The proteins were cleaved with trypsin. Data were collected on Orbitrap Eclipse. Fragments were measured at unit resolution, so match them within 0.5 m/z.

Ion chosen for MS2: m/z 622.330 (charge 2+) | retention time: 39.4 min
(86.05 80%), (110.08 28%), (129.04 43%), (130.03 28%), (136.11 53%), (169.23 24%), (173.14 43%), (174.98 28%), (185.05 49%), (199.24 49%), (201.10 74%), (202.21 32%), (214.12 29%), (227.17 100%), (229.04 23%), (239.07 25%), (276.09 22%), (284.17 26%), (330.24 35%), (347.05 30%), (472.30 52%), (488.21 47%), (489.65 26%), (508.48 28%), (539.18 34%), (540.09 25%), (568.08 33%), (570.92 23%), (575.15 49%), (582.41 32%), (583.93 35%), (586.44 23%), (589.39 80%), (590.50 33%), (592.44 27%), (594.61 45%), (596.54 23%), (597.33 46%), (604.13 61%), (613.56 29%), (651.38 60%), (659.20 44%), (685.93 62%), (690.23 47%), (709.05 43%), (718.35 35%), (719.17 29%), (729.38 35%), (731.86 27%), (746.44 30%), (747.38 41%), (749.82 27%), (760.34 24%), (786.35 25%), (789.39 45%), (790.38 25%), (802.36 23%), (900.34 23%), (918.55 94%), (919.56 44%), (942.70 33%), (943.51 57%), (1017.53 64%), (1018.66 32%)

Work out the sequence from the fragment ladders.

For the precursor at m/z 622.330 in charge state 2+, the neutral mass is 1242.645 Da.

From the C-terminus, the y series, with water plus one proton (19.018) as its origin:
y(n) 488.21: +469.19 = an unassigned stretch
y(n) 589.39: +101.18 = T
y(n) 718.35: +128.96 = E
y(n) 789.39: +71.04 = A
y(n) 918.55: +129.16 = E
y(n) 1017.53: +98.98 = V
MH+ minus the last y ion: 226.12 = a mass that would fit E + P, or L/I + L/I

So far the sequence reads (226.12 Da)VEAET(469.19 Da), with masses in place of the unread parts.

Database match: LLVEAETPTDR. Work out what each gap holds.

The gap of 226.12 is LL, calculated 226.168.
The gap of 469.19 is PTDR, calculated 469.228.
The whole peptide comes to 1242.646 Da, against 1242.645 measured.

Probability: 99%
Identified fragments: 199.24 = a2; 227.17 = b2; 488.21 = y4; 589.39 = y5; 590.50 = y5+i; 613.56 = precursor-18^2; 718.35 = y6; 789.39 = y7; 790.38 = y7+i; 900.34 = y8-18; 918.55 = y8; 919.56 = y8+i; 1017.53 = y9; 1018.66 = y9+i